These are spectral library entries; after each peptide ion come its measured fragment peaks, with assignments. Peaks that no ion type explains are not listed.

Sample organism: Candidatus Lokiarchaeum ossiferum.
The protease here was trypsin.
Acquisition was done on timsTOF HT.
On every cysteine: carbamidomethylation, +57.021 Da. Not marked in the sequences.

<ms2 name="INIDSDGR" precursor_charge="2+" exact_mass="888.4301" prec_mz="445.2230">
<mzs>228.133 232.144 434.199 439.220 531.217 549.228 644.298 662.310 759.327 776.356</mzs>
<intensities>11 3 40 3 4 84 3 100 45 94</intensities>
<annotation>"b2" "y2" "y4" "b4-NH3" "y5-H2O" "y5" "y6-H2O" "y6" "y7-NH3" "y7"</annotation>
</ms2>
How sure: 0.99

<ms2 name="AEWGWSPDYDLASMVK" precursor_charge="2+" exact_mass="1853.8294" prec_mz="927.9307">
<mzs>387.169 444.188 464.252 517.218 535.297 602.270 612.256 613.293 630.266 648.379 689.306 699.286 717.301 763.401 819.378 827.881 918.909 1138.544 1225.579 1411.661</mzs>
<intensities>6 45 9 13 5 45 9 10 58 5 17 5 36 6 8 42 10 100 68 9</intensities>
<annotation>"b3" "b4" "y4" "internal WGWS" "y5" "a5" "b5-H2O" "y11(2+)" "b5" "y6" "a6" "b6-H2O" "b6" "y7" "y14-NH3(2+)" "y14(2+)" "precursor-H2O(2+)" "y10" "y11" "y12"</annotation>
</ms2>
How sure: 0.99

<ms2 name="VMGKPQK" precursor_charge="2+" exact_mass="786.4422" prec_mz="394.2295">
<mzs>203.121 226.118 250.665 275.172 355.198 372.221 411.237 416.231 500.324 540.315 557.339 641.340 671.355 688.383</mzs>
<intensities>12 3 7 10 7 71 5 5 4 4 79 4 3 100</intensities>
<annotation>"a2" "internal PQ" "y4(2+)" "y2" "y3-NH3" "y3" "internal GKPQ" "b4" "y4" "y5-NH3" "y5" "b6" "y6-NH3" "y6"</annotation>
</ms2>
How sure: 0.99